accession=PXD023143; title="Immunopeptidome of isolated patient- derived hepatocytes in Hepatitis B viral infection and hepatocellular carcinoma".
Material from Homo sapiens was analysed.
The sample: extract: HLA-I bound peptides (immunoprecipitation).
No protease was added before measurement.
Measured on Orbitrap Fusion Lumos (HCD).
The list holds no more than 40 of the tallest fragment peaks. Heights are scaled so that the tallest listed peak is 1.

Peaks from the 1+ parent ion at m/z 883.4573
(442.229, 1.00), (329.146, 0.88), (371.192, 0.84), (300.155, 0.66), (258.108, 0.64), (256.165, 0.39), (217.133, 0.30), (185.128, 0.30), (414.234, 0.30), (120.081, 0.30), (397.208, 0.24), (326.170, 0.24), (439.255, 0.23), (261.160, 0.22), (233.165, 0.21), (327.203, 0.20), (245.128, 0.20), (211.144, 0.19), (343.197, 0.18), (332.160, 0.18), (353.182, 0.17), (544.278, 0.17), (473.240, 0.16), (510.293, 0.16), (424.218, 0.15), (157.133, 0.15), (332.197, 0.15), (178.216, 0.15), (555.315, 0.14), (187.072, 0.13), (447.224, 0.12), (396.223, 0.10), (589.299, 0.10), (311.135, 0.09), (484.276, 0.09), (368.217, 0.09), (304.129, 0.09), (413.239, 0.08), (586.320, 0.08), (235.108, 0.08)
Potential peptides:
#1 ALDAALFY: very high
Molecular formula: C43H62N8O12
Mass error: +1.5 ppm
Explained intensity: 67%
Cleavages seen: 5 of 7
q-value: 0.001
From protein: DmX-like protein 2 (DMXL2, Q8TDJ6)
Location: 1663-1670
Neutral mass: 882.450 Da
Fragment assignments: imm. F at 120.08 | a2 at 157.13 | b2 at 185.13 | DA internal at 187.07 | LF-28 internal at 233.17 | AAL internal at 256.17 | DAA internal at 258.11 | LF internal at 261.16 | b3 at 300.16 | y2 at 329.15 | ALF internal at 332.20 | a4 at 343.20 | b4-18 at 353.18 | b4 at 371.19 | a5 at 414.23 | b5-18 at 424.22 | b5 at 442.23 | b6 at 555.32